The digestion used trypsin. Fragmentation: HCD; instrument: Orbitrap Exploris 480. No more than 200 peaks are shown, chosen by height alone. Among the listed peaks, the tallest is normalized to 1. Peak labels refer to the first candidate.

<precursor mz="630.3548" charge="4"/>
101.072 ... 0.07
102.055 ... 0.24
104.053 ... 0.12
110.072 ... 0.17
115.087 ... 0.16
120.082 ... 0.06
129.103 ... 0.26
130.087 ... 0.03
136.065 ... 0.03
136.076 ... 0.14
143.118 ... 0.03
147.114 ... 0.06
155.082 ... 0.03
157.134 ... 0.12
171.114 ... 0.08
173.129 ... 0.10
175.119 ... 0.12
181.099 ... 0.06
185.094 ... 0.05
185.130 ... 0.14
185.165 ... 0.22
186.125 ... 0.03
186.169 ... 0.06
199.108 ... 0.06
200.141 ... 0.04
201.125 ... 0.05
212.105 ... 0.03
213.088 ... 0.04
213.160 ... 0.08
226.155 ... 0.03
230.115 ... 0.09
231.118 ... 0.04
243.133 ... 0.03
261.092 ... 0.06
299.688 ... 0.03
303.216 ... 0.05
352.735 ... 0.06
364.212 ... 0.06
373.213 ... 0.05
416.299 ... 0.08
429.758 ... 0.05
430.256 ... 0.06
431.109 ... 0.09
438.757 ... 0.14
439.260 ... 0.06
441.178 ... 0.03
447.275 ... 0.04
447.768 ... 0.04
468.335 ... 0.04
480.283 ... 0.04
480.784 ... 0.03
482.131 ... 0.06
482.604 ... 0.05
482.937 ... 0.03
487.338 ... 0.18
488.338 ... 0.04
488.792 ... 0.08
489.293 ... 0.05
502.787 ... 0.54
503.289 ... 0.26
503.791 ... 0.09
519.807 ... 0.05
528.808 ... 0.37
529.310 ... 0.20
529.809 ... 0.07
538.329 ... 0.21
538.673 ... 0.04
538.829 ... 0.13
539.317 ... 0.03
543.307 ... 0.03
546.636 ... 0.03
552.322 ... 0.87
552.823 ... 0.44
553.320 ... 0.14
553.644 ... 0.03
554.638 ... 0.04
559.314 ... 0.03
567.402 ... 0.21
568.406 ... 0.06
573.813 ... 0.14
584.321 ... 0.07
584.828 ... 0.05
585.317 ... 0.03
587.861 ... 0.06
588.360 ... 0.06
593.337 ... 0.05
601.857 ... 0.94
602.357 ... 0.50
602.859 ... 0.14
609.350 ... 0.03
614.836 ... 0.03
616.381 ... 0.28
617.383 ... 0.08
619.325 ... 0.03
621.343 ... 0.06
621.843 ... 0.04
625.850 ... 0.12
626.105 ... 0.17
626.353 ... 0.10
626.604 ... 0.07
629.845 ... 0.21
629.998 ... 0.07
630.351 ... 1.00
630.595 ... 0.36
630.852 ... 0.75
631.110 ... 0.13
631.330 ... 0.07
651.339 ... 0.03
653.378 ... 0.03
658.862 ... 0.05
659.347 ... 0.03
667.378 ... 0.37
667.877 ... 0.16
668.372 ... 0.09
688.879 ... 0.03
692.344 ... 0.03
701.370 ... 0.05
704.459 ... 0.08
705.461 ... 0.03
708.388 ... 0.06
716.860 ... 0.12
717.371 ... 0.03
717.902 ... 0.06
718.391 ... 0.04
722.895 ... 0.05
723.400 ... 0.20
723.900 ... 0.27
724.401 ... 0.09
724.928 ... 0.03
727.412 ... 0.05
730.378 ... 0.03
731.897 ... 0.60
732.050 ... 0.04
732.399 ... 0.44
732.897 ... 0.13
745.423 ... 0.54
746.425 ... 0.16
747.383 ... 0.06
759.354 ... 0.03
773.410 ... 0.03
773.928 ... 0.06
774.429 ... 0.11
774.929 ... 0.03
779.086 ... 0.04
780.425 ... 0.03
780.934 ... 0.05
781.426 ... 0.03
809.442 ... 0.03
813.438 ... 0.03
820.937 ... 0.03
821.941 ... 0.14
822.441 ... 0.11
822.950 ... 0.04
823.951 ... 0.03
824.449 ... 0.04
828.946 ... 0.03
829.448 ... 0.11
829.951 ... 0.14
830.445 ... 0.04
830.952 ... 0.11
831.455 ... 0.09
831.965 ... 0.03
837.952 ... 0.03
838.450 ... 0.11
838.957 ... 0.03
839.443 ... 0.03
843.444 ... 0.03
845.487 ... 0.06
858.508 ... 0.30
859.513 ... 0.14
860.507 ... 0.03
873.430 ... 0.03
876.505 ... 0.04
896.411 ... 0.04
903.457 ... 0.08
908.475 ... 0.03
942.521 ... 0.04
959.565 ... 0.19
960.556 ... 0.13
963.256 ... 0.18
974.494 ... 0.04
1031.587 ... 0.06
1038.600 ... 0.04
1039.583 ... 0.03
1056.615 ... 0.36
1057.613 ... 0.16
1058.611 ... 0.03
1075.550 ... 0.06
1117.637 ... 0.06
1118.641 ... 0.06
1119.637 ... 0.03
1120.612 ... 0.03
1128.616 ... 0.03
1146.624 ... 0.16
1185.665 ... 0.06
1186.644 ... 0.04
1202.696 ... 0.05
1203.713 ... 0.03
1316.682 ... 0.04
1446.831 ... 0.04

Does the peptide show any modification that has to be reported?
No, nothing to report.

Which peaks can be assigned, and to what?
- 175.12: y1 +R
- 303.22: y2 +K
- 416.30: y3 +L
- 487.34: y4 +A
- 616.38: y5 +E
- 745.42: y6 +E
- 373.21: y6^2+
- 858.51: y7 +L
- 429.76: y7^2+
- 959.57: y8 +T
- 480.28: y8^2+
- 1056.62: y9 +P
- 528.81: y9^2+
- 1185.67: y10 +E
- 593.34: y10^2+
- 1316.68: y11 +M
- 708.39: y12^2+ +V
- 821.94: y14^2+ +QV
- 651.34: y17^3+ +HGD
- 717.37: y19^3+ +VV
- 468.34: b4
- 567.40: b5 +V
- 704.46: b6 +H
- 352.74: b6^2+
- 876.51: b8 +GD
- 438.76: b8^2+
- 502.79: b9^2+ +Q
- 552.32: b10^2+ +V
- 1202.70: b11 +V
- 601.86: b11^2+
- 667.38: b12^2+ +M
- 731.90: b13^2+ +E
- 780.43: b14^2+ +P
- 200.14: y3-NH3^2+
- 299.69: y5-H2O^2+
- 727.41: y6-H2O
- 364.21: y6-H2O^2+
- 942.52: y8-NH3
- 1038.60: y9-H2O
- 1039.58: y9-NH3
- 519.81: y9-H2O^2+
- 584.32: y10-H2O^2+
- 813.44: y14-NH3^2+
- 120.08: b2-NH3^2+
- 226.16: b4-NH3^2+
- 543.31: b10-H2O^2+
- 658.86: b12-NH3^2+
- 722.90: b13-H2O^2+
- 625.85: prec-H2O^4+
- 626.11: prec-NH3^4+
- 630.35: prec^4+
- 157.13: AL-CO internal
- 171.11: PT-CO internal
- 181.10: PT-H2O internal
- 185.13: AL internal
- 185.17: VI-CO internal
- 199.11: PT internal
- 213.16: VI internal
- 231.12: VM internal
- 243.13: LE internal
- 261.09: ME internal
- 101.07: immonium Q
- 102.06: immonium E
- 104.05: immonium M
- 110.07: immonium H
- 186.17: VI-CO internal iso1
- 439.26: b8^2+ iso1
- 480.78: y8^2+ iso1
- 488.34: y4 iso1
- 503.29: b9^2+ iso1
- 503.79: b9^2+ iso2
- 529.31: y9^2+ iso1
- 529.81: y9^2+ iso2
- 552.82: b10^2+ iso1
- 553.32: b10^2+ iso2
- 568.41: b5 iso1
- 584.83: y10-H2O^2+ iso1
- 602.36: b11^2+ iso1
- 602.86: b11^2+ iso2
- 617.38: y5 iso1
- 626.35: prec-NH3^4+ iso1
- 626.60: prec-NH3^4+ iso2
- 667.88: b12^2+ iso1
- 705.46: b6 iso1
- 732.40: b13^2+ iso1
- 732.90: b13^2+ iso2
- 746.43: y6 iso1
- 780.93: b14^2+ iso1
- 822.44: y14^2+ iso1
- 859.51: y7 iso1
- 1057.61: y9 iso1
- 1058.61: y9 iso2

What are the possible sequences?
RVIVVHGDQVVMEPTLEEALKR
Estimated confidence: 99%

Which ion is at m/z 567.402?
m/z 567.402, ion b5, the first 5 residues (RVIVV), charge 1+.

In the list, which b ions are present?
b4, b5, b6, b8, b9, b10, b11, b12, b13 and b14.

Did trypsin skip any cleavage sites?
2 skipped, after R1 and K21.